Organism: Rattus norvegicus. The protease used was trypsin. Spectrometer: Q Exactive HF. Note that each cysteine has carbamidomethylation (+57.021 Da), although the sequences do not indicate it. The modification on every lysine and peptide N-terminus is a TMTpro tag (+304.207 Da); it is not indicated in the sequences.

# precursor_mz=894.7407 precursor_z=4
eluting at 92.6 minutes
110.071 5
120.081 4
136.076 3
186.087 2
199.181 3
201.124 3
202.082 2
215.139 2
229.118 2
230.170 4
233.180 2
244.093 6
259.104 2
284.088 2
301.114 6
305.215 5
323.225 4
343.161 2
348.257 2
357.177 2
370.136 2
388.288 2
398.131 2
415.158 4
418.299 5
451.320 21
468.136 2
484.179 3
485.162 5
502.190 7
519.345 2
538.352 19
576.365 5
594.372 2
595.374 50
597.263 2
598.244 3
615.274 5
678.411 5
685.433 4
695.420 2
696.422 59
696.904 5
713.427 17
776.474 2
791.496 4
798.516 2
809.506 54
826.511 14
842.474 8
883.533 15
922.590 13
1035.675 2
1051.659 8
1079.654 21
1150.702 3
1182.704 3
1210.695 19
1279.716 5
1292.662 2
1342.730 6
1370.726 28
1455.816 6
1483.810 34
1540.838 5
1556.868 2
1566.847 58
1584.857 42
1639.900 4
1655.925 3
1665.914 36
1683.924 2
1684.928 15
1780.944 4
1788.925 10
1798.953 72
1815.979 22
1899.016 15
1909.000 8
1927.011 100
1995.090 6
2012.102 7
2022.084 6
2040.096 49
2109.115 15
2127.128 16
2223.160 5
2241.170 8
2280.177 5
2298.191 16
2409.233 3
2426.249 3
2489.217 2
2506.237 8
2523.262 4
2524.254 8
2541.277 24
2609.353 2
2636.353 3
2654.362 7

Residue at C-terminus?
K = lysine.

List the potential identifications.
{"LTGHLGPVMCLTVDQISNGQDLIITGSK": "99%"}

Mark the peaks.
451.320  y1+ +K
538.352  y2+ +S
595.374  y3+ +G
696.422  y4+ +T
809.506  y5+ +I
922.590  y6+ +I
1035.675  y7+ +L
1150.702  y8+ +D
418.299  b1+ +L
519.345  b2+ +T
576.365  b3+ +G
713.427  b4+ +H
826.511  b5+ +L
883.533  b6+ +G
1079.654  b8+ +PV
1210.695  b9+ +M
1370.726  b10+ +C
1483.810  b11+ +L
1584.857  b12+ +T
1683.924  b13+ +V
842.474  b13++
1798.953  b14+ +D
1927.011  b15+ +Q
2040.096  b16+ +I
2127.128  b17+ +S
2241.170  b18+ +N
2298.191  b19+ +G
2426.249  b20+ +Q
2541.277  b21+ +D
2654.362  b22+ +L
678.411  y4-H2O+
791.496  y5-H2O+
695.420  b4-H2O+
1566.847  b12-H2O+
1665.914  b13-H2O+
1780.944  b14-H2O+
1909.000  b15-H2O+
2022.084  b16-H2O+
2109.115  b17-H2O+
2223.160  b18-H2O+
2280.177  b19-H2O+
2409.233  b20-NH3+
2523.262  b21-H2O+
2524.254  b21-NH3+
2636.353  b22-H2O+
685.433  a4+
798.516  a5+
1051.659  a8+
1182.704  a9+
1342.730  a10+
1455.816  a11+
1556.868  a12+
1655.925  a13+
1899.016  a15+
2012.102  a16+
186.087  GQ internal
201.124  TV internal
202.082  SN internal
215.139  LT internal
229.118  DL internal
244.093  DQ internal
259.104  SNG internal
301.114  GQD internal
343.161  VDQ internal
357.177  DQI internal
415.158  NGQD internal
110.071  H immonium
305.215  whole tag

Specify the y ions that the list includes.
y1, y2, y3, y4, y5, y6, y7 and y8.

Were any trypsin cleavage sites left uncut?
Missed cleavages: none.

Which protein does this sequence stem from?
Kinesin-like protein KIF21A (Kif21a, D3ZCG2), residues 1486 to 1513.

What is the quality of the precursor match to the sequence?
Referenced to the computed m/z of 894.7410, the error is -0.3 ppm.